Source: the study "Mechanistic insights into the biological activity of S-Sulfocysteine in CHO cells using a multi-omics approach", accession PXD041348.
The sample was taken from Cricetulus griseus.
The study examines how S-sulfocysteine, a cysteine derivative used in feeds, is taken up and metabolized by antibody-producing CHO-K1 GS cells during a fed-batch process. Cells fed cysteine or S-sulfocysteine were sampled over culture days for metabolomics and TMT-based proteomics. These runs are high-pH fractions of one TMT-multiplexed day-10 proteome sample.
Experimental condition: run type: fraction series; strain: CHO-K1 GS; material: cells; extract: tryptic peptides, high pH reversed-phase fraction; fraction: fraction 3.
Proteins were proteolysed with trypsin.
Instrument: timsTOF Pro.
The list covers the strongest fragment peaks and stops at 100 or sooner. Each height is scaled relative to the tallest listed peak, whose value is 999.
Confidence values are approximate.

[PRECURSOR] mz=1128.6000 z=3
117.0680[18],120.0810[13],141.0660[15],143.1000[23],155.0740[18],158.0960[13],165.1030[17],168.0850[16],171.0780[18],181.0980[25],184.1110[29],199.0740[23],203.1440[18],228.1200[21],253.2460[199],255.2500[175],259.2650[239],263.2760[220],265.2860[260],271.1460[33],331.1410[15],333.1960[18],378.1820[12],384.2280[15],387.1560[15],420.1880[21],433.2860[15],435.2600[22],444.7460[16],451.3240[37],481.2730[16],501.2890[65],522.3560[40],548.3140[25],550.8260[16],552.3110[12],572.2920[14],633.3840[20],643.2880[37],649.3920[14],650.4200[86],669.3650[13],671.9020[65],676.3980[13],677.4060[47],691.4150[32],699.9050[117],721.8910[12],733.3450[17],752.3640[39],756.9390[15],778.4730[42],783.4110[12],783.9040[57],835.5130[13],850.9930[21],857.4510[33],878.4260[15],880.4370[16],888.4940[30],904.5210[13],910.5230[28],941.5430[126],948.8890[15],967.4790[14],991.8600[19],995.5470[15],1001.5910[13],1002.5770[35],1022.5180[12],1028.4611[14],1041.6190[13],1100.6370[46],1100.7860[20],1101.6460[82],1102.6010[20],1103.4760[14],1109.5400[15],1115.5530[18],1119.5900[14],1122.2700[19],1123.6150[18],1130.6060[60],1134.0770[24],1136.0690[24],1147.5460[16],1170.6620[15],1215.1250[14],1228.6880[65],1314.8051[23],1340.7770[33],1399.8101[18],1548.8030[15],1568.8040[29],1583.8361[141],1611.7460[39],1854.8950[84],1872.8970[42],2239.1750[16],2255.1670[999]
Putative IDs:
1) (tmtpro)-QPFPNIVQLGLC(cam)EPETSEVYQQAK(tmtpro): 99%
Modified residues: a TMTpro tag on the N-terminus, carbamidomethylation on C12 and a TMTpro tag on K24
Precursor mass error: +1.6 ppm
Intensity explained: 20%
Stretches of unproven order: Q1-F3, P4-N5, L9-L11, C12-E13, P14-V19
Peak labels: [(1583.8361, "y11"), (941.5430, "y5"), (650.4200, "y3"), (1854.8950, "y13-18"), (1228.6880, "b8"), (783.9040, "y11-17^2+"), (677.4060, "b3"), (1100.6370, "b7"), (778.4730, "y4"), (1872.8970, "y13"), (522.3560, "y2"), (451.3240, "y1"), (888.4940, "b5"), (1134.0770, "y17-17^2+"), (633.3840, "y3-17"), (649.3920, "a3"), (1001.5910, "b6"), (120.0810, "immonium F"), (783.4110, "y11-18^2+")]